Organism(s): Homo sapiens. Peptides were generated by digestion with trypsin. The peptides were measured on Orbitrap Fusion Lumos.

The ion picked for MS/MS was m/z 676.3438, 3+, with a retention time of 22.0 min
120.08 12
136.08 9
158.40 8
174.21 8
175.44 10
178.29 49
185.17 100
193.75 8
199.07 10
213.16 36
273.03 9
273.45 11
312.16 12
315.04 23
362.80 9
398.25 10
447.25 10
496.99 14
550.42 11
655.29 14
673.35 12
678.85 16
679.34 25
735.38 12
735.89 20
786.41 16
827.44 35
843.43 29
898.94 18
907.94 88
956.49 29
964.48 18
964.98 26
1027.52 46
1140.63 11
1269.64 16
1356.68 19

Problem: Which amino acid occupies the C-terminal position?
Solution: The residue is lysine (K).

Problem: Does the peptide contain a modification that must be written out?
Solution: No, nothing to report.

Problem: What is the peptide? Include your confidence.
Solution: VLEDTLSELAEGSERPGPK (very likely)

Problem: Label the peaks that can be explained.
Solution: 185.17 -> a_2 | 213.16 -> b_2 | 398.25 -> y_4 | 678.85 -> y_13(2+) | 679.34 -> y_13(2+)+i | 735.38 -> y_14(2+) | 735.89 -> y_14(2+)+i | 827.44 -> y_8 | 843.43 -> y_16(2+) | 898.94 -> y_17-H2O(2+) | 907.94 -> y_17(2+) | 956.49 -> y_9 | 964.48 -> y_18(2+) | 964.98 -> y_18(2+)+i | 1027.52 -> y_10 | 1269.64 -> y_12 | 1356.68 -> y_13

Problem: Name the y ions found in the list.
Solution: y4, y8, y9, y10, y12, y13, y14, y16, y17 and y18.